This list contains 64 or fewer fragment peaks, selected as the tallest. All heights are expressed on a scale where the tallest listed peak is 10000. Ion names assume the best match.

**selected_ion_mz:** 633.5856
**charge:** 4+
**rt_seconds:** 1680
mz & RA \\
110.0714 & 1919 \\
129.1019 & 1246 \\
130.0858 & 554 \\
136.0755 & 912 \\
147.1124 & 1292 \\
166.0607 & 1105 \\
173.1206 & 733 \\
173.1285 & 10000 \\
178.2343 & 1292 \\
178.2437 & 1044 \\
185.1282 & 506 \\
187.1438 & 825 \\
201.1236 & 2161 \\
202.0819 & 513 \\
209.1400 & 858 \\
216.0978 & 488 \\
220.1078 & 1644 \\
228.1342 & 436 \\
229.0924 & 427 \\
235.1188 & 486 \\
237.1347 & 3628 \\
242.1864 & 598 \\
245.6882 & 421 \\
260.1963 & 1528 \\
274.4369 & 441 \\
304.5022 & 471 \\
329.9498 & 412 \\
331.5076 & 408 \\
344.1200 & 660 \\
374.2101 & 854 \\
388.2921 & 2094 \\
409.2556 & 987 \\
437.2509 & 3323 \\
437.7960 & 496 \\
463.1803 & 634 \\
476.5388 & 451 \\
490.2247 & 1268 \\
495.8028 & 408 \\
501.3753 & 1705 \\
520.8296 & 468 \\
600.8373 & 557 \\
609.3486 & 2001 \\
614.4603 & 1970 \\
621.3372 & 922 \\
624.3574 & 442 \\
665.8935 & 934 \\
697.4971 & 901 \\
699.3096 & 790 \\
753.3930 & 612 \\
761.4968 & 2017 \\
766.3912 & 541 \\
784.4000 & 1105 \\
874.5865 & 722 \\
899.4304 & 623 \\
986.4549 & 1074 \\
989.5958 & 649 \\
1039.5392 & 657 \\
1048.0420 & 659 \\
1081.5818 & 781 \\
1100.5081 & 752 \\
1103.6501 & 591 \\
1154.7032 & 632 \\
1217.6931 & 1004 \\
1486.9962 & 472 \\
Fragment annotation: 147.11 y1, 260.20 y2, 388.29 y3, 501.38 y4, 614.46 y5, 761.50 y6, 874.59 y7, 437.80 y7++, 989.60 y8, 1103.65 y9, 1217.69 y10, 609.35 y10++, 665.89 y11++, 1048.04 y18++, 201.12 b2, 437.25 b4, 621.34 b6, 784.40 b7, 899.43 b8, 986.45 b9, 1100.51 b10, 129.10 y1-H2O, 130.09 y1-NH3, 242.19 y2-H2O, 697.50 y6-CH4SO, 600.84 y10-NH3++, 1039.54 y18-NH3++, 766.39 b7-H2O, 173.13 a2, 409.26 a4, 202.08 internal SN, 209.14 internal VH-CO, 216.10 internal NT, 228.13 internal LN, 229.09 internal NN, 235.12 internal HP, 237.13 internal VH, 344.12 internal NND, 374.21 internal IM[+15.9949]L, 463.18 internal PSYN[+0.9840], 110.07 Imm-H, 136.08 Imm-Y
Possible sequences:
1) SIVHPSYN[+0.9840]SNTLNNDIM[+15.9949]LIKLK - 0.90
2) SIVHPSYNSN[+0.9840]TLNNDIM[+15.9949]LIKLK - 0.05
Molecular formula: C111H183N29O36S
Calculated monoisotopic mass: 2530.3101 Da
Organism: Bos taurus
Order taken from the database: S1-I2, V3-H4, P5-S6

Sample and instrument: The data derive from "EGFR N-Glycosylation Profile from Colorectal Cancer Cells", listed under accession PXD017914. The sample originates from Homo sapiens. Sample conditions: material: EGFR immunoprecipitate from colorectal cancer cells (in-gel digest); extract: EGFR immunoprecipitation, ~170 kDa gel band. Digestion enzyme: trypsin. Spectra were acquired by HCD fragmentation; the instrument was Orbitrap Fusion.